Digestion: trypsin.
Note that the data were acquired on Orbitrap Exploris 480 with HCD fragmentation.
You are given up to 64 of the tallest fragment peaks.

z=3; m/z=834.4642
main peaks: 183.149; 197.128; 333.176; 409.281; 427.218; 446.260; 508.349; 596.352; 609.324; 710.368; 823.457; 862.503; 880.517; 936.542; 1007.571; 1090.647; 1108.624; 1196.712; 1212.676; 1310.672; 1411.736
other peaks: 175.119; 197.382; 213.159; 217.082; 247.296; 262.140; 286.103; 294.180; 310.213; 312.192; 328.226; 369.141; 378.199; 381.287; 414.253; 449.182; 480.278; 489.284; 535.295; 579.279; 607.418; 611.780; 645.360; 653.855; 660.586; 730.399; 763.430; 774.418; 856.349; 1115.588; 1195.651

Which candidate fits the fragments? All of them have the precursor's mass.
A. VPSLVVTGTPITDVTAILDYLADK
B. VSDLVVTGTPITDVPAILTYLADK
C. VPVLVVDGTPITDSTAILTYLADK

Pick C, VPVLVVDGTPITDSTAILTYLADK.

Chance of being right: 98%
Assignments: 197.128 = b2 | 213.159 = int VL | 217.082 = int TD | 262.140 = y2 | 294.180 = int TPI-H2O | 310.213 = int PVL | 312.192 = int TPI | 328.226 = int ILT | 333.176 = y3 | 378.199 = int LTY | 381.287 = a4 | 409.281 = b4 | 427.218 = int PITD | 446.260 = y4 | 508.349 = b5 | 607.418 = b6 | 609.324 = y5 | 710.368 = y6 | 823.457 = y7 | 862.503 = b9-H2O | 880.517 = b9 | 936.542 = y8 | 1007.571 = y9 | 1090.647 = b11 | 1108.624 = y10 | 1195.651 = y11 | 1310.672 = y12 | 1411.736 = y13